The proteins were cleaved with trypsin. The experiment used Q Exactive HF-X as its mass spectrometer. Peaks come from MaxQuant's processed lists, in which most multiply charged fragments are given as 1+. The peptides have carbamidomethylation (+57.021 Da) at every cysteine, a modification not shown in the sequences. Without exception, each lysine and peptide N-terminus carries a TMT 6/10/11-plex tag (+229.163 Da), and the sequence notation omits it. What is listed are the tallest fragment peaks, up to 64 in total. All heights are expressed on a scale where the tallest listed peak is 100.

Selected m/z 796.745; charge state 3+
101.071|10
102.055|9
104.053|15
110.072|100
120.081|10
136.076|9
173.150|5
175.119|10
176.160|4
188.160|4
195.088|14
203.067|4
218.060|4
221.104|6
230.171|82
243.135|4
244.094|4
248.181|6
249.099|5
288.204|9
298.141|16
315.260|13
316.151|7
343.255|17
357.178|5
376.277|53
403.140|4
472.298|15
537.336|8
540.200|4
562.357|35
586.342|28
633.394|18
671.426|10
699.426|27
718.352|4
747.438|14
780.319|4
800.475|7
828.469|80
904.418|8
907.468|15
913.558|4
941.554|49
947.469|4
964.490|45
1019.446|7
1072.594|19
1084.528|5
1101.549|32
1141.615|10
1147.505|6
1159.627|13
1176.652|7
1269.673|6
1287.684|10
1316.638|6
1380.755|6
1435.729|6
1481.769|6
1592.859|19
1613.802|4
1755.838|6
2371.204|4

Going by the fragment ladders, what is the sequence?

At charge 3+, a precursor m/z of 796.745 gives a neutral mass of 2387.213 Da.

For the y series, read from the C-terminus and start from water plus a proton (19.018):
y1 376.277: +357.259 = K(+229.16)
y2 562.357: +186.080 = W
y3 633.394: +71.037 = A
y4 747.438: +114.044 = N
y5 907.468: +160.030 = C(+57.02)
y6 964.490: +57.022 = G
y7 1101.549: +137.059 = H
y9 1316.638: +215.089 = a mass that would fit N + T, or Q + S
Last y -> MH+ (whole peptide): 1071.58 = an unread stretch

b ladder, read from the N-terminal end, beginning with a proton (1.007):
b1 343.255: +342.248 = L/I with the terminal +229.16
b2 472.298: +129.043 = E
b3 586.342: +114.044 = N
b4 699.426: +113.084 = L/I
b5 828.469: +129.043 = E
b6 941.554: +113.085 = L/I
b7 1072.594: +131.040 = M
b8 1159.627: +87.033 = S
b9 1287.684: +128.057 = Q
b11 1481.769: +194.085 = a mass that would fit G + H
b13 1755.838: +274.069 = a mass that would fit C(+57.02) + N
What remains between the final b ion and the whole peptide (MH+, less water)? 614.37 = an unread stretch

The matched peptide reads IENLELMSQHGCNAWK and has a calculated mass of 2387.213 Da. These steps cannot tell L from I.

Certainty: confident
Peak assignments: immonium Q (101.071) | immonium E (102.055) | immonium M (104.053) | immonium H (110.072) | internal-HG (195.088) | internal-GC (218.060) | intact tag (230.171) | internal-LE (243.135) | internal-EN (244.094) | a1+ (315.260) | b1+ (343.255) | internal-ENL (357.178) | y1+ (376.277) | internal-GCNA (403.140) | b2+ (472.298) | y2+ (562.357) | b3+ (586.342) | y3+ (633.394) | a4+ (671.426) | b4+ (699.426) | y4+ (747.438) | a5+ (800.475) | b5+ (828.469) | y5+ (907.468) | a6+ (913.558) | b6+ (941.554) | y6-NH3+ (947.469) | y6+ (964.490) | b7+ (1072.594) | y7-NH3+ (1084.528) | y7+ (1101.549) | b8-H2O+ (1141.615) | b8+ (1159.627) | b9-H2O+ (1269.673) | b9+ (1287.684) | y9+ (1316.638) | b11+ (1481.769) | b13+ (1755.838)